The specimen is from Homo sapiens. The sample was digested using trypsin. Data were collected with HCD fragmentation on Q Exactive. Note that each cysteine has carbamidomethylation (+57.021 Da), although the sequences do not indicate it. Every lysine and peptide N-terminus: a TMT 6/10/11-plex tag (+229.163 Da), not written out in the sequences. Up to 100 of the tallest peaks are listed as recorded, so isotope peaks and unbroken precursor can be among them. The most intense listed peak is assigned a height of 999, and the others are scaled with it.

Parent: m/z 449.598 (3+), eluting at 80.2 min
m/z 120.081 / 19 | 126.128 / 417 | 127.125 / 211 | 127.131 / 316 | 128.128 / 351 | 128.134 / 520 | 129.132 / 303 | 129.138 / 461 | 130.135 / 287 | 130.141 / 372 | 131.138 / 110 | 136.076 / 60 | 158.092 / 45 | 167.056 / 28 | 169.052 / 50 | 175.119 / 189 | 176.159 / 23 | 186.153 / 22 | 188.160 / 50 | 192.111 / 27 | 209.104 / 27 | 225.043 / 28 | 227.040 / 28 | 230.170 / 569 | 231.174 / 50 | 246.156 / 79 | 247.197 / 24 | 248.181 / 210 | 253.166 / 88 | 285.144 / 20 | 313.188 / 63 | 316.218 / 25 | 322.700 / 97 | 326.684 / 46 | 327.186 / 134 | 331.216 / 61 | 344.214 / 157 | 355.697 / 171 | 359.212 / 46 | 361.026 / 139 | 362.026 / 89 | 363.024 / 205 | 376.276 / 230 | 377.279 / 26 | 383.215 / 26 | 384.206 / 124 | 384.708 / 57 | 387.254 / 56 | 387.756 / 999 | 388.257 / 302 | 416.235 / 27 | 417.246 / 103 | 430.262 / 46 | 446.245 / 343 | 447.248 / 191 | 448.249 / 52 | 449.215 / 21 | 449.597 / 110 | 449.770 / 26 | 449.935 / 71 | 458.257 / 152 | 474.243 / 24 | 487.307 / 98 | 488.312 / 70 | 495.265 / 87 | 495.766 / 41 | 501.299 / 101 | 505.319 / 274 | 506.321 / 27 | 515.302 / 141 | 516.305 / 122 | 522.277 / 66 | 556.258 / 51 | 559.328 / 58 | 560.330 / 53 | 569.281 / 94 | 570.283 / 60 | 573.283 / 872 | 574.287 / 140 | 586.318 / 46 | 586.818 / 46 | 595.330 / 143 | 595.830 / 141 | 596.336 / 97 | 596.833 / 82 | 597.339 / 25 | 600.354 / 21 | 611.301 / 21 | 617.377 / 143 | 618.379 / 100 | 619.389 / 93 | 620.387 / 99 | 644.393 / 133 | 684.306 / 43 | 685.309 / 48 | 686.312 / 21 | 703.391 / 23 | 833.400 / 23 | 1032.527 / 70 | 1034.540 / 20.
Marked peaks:
126.128  reporter ion
127.125  reporter ion
127.131  reporter ion
128.128  reporter ion
128.134  reporter ion
129.132  reporter ion
129.138  reporter ion
130.135  reporter ion
130.141  reporter ion
131.138  reporter ion
230.170  tag ion
231.174  tag ion M+1
253.166  y2++
316.218  a1
322.700  y3-NH3++
331.216  y3++
344.214  b1
376.276  y1
377.279  y1 M+1
387.756  y4++
388.257  y4++ M+1
430.262  a2
449.597  p+++
449.935  p+++ M+1
458.257  b2
487.307  y2-H2O
505.319  y2
506.321  y2 M+1
556.258  b3-NH3
573.283  b3
574.287  b3 M+1
644.393  y3-NH3
Leading candidate: NNDLREK [99%]
Molecular formula: C51[13C]8H101N15[15N]2O18; Share of listed intensity explained: 61%; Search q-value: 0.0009; Neutral mass: 1345.772 Da; Stretches of unproven order: none